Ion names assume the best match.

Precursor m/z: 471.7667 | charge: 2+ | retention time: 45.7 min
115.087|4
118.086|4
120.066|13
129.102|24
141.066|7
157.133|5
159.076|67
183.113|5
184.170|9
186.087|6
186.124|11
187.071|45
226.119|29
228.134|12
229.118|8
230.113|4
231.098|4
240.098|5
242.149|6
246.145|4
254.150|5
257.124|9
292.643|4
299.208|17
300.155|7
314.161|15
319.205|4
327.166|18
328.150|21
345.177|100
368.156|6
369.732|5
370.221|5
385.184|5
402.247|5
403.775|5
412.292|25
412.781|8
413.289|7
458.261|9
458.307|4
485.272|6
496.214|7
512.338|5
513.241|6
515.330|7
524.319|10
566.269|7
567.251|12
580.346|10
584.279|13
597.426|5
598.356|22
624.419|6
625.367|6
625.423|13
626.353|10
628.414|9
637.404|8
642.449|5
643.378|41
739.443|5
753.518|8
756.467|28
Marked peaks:
120.07  y1+
159.08  a2+
186.12  GK internal
187.07  b2+
226.12  PQ internal
230.11  y2-H2O+
231.10  y2-NH3+
242.15  ALG internal
299.21  LGK internal
300.16  b3+
327.17  y3-H2O+
328.15  y3-NH3+
345.18  y3+
369.73  y7-H2O++
370.22  y7-NH3++
412.29  LGKI internal
458.26  y4+
485.27  b5+
580.35  b6-H2O+
598.36  b6+
625.37  y6-H2O+
626.35  y6-NH3+
643.38  y6+
756.47  y7+
Best hit: DALGKIPQT (0.99)
Mods: none | Calculated mass: 941.5182 Da | Explained intensity: 63% | Bond coverage: 5 of 8 | Observed mass: 941.519 Da

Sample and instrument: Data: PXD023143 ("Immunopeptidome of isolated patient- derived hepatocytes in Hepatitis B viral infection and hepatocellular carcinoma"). The sample was taken from Homo sapiens. Recorded for this sample: extract: HLA-I bound peptides (immunoprecipitation). Take into account that no protease digestion was applied to these peptides. Which instrument and fragmentation? Orbitrap Fusion Lumos and HCD.